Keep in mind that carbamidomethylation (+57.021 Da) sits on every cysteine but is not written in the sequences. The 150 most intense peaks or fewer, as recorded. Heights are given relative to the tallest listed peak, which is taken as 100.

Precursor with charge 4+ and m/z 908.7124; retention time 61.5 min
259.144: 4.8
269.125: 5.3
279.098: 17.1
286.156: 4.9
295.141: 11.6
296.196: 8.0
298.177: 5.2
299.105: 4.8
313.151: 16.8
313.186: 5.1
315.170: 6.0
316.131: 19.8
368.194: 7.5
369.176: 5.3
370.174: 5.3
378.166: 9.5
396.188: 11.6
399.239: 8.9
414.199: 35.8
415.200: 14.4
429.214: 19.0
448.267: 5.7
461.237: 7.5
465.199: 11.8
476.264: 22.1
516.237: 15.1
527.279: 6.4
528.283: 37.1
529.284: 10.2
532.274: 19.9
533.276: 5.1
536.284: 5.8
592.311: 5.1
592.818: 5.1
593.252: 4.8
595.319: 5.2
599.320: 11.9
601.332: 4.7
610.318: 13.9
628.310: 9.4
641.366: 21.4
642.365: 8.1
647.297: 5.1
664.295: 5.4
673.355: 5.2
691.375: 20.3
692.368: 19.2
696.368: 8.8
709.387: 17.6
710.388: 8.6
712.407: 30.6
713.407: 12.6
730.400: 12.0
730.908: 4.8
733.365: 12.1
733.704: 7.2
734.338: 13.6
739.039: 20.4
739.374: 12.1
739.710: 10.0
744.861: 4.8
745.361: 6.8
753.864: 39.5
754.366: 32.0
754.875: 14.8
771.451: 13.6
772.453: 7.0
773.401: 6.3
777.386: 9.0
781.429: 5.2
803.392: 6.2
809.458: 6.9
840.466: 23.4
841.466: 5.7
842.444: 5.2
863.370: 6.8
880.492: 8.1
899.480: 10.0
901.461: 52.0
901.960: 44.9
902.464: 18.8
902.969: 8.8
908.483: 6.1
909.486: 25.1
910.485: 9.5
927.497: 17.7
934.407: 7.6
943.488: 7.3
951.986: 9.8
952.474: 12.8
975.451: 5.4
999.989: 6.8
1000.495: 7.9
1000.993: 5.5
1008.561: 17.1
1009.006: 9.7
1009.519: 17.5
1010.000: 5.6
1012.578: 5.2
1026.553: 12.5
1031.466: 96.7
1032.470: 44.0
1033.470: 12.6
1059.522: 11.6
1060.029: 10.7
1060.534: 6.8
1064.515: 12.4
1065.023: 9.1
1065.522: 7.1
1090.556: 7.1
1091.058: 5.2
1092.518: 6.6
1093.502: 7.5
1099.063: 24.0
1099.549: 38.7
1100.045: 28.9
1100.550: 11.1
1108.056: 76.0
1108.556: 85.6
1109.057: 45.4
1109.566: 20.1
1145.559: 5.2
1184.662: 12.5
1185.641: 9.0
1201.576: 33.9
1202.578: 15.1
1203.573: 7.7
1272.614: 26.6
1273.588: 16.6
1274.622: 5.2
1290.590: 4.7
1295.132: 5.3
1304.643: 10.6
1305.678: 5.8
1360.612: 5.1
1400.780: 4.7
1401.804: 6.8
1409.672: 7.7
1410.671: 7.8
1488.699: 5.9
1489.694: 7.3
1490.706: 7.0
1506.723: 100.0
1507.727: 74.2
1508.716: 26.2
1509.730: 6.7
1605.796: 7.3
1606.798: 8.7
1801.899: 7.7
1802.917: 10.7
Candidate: LVWELAQSVYDIPTNTPVVPHAGLPAESDANEAK [0.99]
Molecular formula: C163H251N41O53
Calculated monoisotopic mass: 3630.8206 Da
Cleavages seen: 25 of 33
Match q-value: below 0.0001
Protein match: Negative acting factor (FUG_LOCUS431747, A0A4V6JA31)
Location: 98-131
Taxon: Gibberella zeae
Order not shown by the fragments: L1-W3, Y10-D11, P17-V18, G23-L24, N31-K34
Peak identities:
1506.723 → y15+
1031.466 → y10+
1108.556 → y22++ M+1
1108.056 → y22++
1507.727 → y15+ M+1
901.461 → y18++
1109.057 → y22++ M+2
901.960 → y18++ M+1
1032.470 → y10+ M+1
753.864 → y15++
1099.549 → y22-NH3++
528.283 → b4+
414.199 → PTNT internal
1201.576 → y12+
754.366 → y15++ M+1
712.407 → b6+
1100.045 → y22-NH3++ M+1
1272.614 → y13+
1099.063 → y22-H2O++
840.466 → b7+
476.264 → PHAGL internal
641.366 → b5+
739.039 → y22+++
1109.566 → y22++ M+3
532.274 → y5+
316.131 → WE internal
429.214 → WEL internal
902.464 → y18++ M+2
927.497 → b8+
1009.519 → b9-NH3+
279.098 → YD internal
1008.561 → b9-H2O+
313.151 → PTN internal
516.237 → y10++
1202.578 → y12+ M+1
415.200 → VWE internal
610.318 → PTNTPV internal
734.338 → y7+
1033.470 → y10+ M+2
713.407 → b6+ M+1
1026.553 → b9+
739.374 → y22+++ M+1
465.199 → SVYD internal
295.141 → PTN-H2O internal
1059.522 → y21++
1100.550 → y22-NH3++ M+2
1060.029 → y21++ M+1
1802.917 → y18+ M+1
1304.643 → b11+
529.284 → b4+ M+1
739.710 → y22+++ M+2
951.986 → y19++
1009.006 → y20++
378.166 → VYD internal
399.239 → b3+
902.969 → y18++ M+3
1606.798 → y16+ M+1
642.365 → b5+ M+1
296.196 → PVV internal
1000.495 → y20-H2O++ M+1
1410.671 → y14+ M+1
1801.899 → y18+
1203.573 → y12+ M+2
1409.672 → y14+
934.407 → y9+
461.237 → y4+
1605.796 → y16+
1489.694 → y15-NH3+
1490.706 → y15-NH3+ M+1
745.361 → y15-NH3++
999.989 → y20-H2O++
863.370 → y8+
1060.534 → y21++ M+2
803.392 → y16++
315.170 → QSV internal
1488.699 → y15-H2O+
841.466 → b7+ M+1
1000.993 → y20-H2O++ M+2
1295.132 → y25-NH3++
298.177 → TPV internal
647.297 → y6+
533.276 → y5+ M+1
313.186 → LAQ internal
286.156 → VW internal
744.861 → y15-H2O++

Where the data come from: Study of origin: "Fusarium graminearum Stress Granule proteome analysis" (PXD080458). The sample under study is from Fusarium graminearum. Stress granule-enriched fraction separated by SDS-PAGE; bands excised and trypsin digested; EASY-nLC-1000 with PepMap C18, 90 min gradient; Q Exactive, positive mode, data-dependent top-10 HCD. Sample details: extract: stress granule-enriched fraction. Digestion protease: trypsin. Mass spectrometer used: Q Exactive.